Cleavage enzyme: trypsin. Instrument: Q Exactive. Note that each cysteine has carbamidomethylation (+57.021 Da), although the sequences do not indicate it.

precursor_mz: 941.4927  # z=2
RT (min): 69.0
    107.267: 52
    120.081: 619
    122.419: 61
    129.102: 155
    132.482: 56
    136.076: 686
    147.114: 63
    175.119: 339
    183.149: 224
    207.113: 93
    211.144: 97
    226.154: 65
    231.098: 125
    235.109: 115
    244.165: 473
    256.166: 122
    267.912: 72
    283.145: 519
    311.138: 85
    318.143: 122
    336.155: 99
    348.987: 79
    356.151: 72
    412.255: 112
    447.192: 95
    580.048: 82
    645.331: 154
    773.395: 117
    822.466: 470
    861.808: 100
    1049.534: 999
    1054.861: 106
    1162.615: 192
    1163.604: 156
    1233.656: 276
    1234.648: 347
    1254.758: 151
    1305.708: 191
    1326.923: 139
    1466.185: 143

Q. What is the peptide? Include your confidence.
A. AYTELAAIYLQAGNLDR
Posterior probability: 99%

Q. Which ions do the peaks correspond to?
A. {"136.076": "Y immonium", "175.119": "y1", "207.113": "a2", "235.109": "b2", "256.166": "int(LAA)", "318.143": "b3-18", "336.155": "b3", "447.192": "b4-18", "645.331": "y6", "773.395": "y7", "1049.534": "y9", "1162.615": "y10", "1233.656": "y11"}

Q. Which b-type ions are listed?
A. b2 and b3.

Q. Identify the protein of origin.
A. Tetratricopeptide repeat protein (FUT82_10295, A0A0B7GT20, Treponema phagedenis), residues 256 to 272.

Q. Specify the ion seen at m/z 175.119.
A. m/z 175.119, ion y1, the last residue (R), charge 1+.